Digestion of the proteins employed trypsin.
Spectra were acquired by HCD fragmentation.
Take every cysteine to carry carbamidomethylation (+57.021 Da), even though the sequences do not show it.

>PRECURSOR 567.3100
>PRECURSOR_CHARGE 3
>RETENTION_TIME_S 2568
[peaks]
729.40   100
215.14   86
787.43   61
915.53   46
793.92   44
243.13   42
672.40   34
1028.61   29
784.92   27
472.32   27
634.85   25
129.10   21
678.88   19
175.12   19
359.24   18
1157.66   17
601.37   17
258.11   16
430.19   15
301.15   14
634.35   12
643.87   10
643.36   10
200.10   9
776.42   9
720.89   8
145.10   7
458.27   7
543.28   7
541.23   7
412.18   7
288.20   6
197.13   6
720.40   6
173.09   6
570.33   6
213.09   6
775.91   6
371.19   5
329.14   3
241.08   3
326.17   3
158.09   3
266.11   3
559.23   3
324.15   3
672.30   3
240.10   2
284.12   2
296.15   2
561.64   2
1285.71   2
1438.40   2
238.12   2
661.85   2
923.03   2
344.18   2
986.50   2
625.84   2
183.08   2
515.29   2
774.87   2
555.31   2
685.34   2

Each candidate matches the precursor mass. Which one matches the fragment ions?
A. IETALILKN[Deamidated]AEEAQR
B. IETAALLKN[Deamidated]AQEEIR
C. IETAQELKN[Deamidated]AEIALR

Selected: C, IETAQELKN[Deamidated]AEIALR. Matched b and y ions stand at 8 for A, 9 for B and 19 for C.

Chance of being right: 0.99
Assignments:
145.10,int TA-CO
158.09,y1-NH3
173.09,int TA
175.12,y1
200.10,int AQ
215.14,a2
240.10,int QE-H2O
243.13,b2
258.11,int QE
288.20,y2
301.15,int TAQ
326.17,b3-H2O
329.14,int AQE
344.18,b3
359.24,y3
371.19,int QEL
430.19,int ETAQ
458.27,y8 2+
472.32,y4
543.28,b5
570.33,y10-H2O 2+
601.37,y5
634.35,y11-H2O 2+
634.85,y11-NH3 2+
643.36,y11 2+
643.87,y11 2+ 13C
672.40,y6
678.88,y12 2+
720.40,y13-H2O 2+
720.89,y13-NH3 2+
729.40,y13 2+
784.92,y14-H2O 2+
787.43,y7
793.92,y14 2+
915.53,y8
1028.61,y9
1157.66,y10
1285.71,y11